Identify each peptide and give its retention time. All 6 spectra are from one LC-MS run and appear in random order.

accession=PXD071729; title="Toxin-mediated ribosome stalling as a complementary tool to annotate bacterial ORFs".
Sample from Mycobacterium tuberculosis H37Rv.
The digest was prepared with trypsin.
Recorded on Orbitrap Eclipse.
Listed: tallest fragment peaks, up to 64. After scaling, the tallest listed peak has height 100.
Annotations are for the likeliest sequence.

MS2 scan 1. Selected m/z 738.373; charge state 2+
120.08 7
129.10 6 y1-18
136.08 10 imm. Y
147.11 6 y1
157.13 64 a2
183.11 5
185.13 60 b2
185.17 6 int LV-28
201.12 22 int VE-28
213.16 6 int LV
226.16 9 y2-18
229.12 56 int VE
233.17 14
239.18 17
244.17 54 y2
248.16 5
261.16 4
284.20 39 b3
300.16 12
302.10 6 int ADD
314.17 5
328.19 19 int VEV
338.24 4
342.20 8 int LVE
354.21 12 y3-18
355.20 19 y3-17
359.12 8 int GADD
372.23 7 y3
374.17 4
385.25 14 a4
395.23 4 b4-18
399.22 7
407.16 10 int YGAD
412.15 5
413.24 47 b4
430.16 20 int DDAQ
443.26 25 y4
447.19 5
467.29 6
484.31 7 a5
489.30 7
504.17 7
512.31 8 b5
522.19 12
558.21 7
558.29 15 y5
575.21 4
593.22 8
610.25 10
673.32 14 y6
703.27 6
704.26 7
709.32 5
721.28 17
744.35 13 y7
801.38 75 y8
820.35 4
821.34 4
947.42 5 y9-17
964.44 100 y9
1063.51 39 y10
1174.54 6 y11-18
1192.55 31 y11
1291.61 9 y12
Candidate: ALVEVYGADDAQPK, probability 99%
RT (min): 62.8

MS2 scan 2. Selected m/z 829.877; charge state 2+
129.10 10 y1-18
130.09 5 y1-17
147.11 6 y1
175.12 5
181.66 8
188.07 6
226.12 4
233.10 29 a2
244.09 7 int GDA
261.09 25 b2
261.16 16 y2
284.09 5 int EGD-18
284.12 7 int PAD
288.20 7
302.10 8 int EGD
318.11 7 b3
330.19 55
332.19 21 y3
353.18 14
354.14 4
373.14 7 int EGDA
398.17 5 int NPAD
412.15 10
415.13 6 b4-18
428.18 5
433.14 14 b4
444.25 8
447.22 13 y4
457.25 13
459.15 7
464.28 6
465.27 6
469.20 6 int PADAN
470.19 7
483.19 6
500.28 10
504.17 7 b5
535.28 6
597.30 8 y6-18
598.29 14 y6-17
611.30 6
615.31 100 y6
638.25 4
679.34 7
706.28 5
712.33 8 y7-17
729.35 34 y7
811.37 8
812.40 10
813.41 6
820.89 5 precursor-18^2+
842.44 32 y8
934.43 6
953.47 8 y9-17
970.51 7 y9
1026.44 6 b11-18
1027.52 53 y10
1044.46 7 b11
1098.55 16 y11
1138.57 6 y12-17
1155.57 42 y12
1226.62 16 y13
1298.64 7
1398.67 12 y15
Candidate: MEGDAGAGQLNPADANK, probability 99%
RT (min): 45.6

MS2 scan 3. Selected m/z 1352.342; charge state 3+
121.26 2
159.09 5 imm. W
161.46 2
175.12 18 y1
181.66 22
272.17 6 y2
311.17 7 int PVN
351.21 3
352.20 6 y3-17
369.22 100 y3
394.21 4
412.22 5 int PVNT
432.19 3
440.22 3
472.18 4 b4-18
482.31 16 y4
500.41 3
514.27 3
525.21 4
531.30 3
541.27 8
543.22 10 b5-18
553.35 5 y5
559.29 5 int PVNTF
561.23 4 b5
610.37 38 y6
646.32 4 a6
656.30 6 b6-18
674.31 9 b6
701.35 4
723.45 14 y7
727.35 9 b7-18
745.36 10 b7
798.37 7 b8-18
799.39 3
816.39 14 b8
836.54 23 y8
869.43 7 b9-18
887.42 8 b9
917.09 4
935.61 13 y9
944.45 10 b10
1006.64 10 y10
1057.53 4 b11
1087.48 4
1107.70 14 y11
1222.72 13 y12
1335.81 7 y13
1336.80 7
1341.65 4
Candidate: DTWSALAAAGLDSVPVNTFSYYDQM(ox)LDTAVLLGALPPR, probability 99%
RT (min): 128.0

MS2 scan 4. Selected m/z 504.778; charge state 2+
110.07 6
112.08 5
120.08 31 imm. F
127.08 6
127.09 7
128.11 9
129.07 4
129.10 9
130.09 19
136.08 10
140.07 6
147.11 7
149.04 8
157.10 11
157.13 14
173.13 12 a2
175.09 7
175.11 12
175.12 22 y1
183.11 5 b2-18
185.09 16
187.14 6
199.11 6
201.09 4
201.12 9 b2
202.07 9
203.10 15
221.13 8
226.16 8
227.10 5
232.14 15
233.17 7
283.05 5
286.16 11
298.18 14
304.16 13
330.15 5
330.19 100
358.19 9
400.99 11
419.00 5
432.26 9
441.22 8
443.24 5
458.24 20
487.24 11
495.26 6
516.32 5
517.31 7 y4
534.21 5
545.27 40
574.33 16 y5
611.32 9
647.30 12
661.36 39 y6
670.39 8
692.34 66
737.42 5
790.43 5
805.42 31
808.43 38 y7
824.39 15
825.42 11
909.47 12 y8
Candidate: VTFSGTQLR, probability 99%
RT (min): 55.4

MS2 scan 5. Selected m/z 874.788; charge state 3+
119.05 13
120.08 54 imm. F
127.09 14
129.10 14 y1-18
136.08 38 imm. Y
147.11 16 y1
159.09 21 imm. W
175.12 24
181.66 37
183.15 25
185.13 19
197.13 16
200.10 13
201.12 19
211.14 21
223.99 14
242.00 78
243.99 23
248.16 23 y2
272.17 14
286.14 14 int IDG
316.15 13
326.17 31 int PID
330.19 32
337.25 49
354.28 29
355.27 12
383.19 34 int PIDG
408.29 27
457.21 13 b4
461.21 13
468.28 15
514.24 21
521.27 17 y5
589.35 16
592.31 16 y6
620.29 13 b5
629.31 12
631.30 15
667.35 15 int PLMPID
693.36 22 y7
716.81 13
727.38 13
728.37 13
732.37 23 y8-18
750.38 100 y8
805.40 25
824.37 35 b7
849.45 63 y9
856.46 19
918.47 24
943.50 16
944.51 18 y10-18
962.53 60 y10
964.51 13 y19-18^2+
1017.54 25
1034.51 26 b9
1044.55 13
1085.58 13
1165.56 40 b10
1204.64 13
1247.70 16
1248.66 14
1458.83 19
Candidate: WAQAYGFPLMPIDGILVGTAAMATK, probability 99%
RT (min): 128.3

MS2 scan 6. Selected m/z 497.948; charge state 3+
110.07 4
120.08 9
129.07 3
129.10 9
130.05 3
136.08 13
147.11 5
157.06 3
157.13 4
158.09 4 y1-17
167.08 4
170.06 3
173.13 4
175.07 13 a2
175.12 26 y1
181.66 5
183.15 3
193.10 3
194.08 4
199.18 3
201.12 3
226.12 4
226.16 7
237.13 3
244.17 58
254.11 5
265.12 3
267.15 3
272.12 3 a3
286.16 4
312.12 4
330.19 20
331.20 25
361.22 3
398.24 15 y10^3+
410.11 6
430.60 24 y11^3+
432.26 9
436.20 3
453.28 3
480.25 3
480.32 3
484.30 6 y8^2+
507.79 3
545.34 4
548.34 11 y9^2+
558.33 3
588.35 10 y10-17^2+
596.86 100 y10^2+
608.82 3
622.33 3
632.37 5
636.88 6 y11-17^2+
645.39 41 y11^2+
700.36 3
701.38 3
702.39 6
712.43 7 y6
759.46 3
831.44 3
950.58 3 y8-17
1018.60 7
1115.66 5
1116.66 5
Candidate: DSPPQVRPLIVDR, probability 99%
RT (min): 64.2